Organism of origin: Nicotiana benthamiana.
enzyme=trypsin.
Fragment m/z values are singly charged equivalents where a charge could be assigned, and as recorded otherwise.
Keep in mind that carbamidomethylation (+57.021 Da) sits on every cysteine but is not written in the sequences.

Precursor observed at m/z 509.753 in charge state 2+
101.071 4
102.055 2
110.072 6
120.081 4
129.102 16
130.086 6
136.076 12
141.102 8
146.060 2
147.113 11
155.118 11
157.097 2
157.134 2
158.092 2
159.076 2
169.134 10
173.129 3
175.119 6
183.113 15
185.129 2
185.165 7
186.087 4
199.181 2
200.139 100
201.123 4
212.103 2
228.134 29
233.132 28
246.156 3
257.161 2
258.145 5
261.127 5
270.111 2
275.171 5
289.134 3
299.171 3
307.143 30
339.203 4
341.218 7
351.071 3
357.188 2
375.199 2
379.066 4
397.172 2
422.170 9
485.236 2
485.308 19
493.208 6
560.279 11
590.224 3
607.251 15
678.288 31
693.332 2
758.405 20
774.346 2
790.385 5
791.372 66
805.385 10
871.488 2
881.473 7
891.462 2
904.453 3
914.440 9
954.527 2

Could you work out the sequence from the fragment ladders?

At charge 2+, a precursor m/z of 509.753 gives a neutral mass of 1017.491 Da.

y ladder, read from the C-terminal end, beginning with water plus a proton (19.018):
y1 147.113: +128.095 = K
y2 307.143: +160.030 = C(+57.02)
y3 422.170: +115.027 = D
y4 493.208: +71.038 = A
y5 607.251: +114.043 = N
y6 678.288: +71.037 = A
y7 791.372: +113.084 = L/I
y8 904.453: +113.081 = L/I
Beyond the last y ion, up to the whole peptide (MH+): 114.05 = N

b series (read from the N-terminus; start 1.007, a proton):
b2 228.134: +227.127 = possibly A + R, or L/I + N, or Q + V (order not shown)
b3 341.218: +113.084 = L/I

Matched to NILANADCK, 1017.491 Da calc. The mass differences alone cannot distinguish L from I.

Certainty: 99%
Matched peaks:
- 129.10: y_1-H2O
- 130.09: y_1-NH3
- 147.11: y_1
- 157.13: internal-LA-CO
- 158.09: internal-AN-CO
- 185.13: internal-LA
- 186.09: internal-AN
- 200.14: a_2
- 228.13: b_2
- 289.13: y_2-H2O
- 299.17: internal-LAN
- 307.14: y_2
- 341.22: b_3
- 422.17: y_3
- 493.21: y_4
- 590.22: y_5-NH3
- 607.25: y_5
- 678.29: y_6
- 774.35: y_7-NH3
- 791.37: y_7
- 904.45: y_8